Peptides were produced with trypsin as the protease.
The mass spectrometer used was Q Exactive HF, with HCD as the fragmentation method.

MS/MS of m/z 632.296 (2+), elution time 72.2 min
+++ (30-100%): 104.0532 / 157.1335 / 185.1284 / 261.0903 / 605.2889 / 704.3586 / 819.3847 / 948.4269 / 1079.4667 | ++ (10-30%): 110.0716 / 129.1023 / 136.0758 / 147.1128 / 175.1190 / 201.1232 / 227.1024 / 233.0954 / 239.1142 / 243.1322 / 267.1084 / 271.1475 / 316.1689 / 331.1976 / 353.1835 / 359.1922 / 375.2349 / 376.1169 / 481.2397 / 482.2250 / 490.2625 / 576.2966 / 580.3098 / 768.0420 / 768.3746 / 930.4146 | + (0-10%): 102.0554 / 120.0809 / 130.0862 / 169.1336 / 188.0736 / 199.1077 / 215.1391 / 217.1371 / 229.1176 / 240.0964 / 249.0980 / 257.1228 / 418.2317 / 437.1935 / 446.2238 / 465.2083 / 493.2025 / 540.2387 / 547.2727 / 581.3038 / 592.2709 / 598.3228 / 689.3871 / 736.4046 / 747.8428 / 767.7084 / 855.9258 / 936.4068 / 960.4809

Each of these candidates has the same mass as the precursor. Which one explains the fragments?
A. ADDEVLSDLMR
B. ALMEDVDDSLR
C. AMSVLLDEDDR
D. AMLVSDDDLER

Best fit: B
b and y ions matched in the spectrum: 1 for A, 11 for B, 1 for C and 3 for D.

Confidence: confident
Peaks accounted for: 102.0554 = Imm-E | 104.0532 = Imm-M | 157.1335 = a2 | 175.1190 = y1 | 185.1284 = b2 | 201.1232 = int(SL) | 233.0954 = int(ME-CO) | 261.0903 = int(ME) | 316.1689 = b3 | 375.2349 = y3 | 376.1169 = int(MED) | 490.2625 = y4 | 540.2387 = y9²⁺ | 605.2889 = y5 | 704.3586 = y6 | 819.3847 = y7 | 930.4146 = y8-H2O | 948.4269 = y8 | 1079.4667 = y9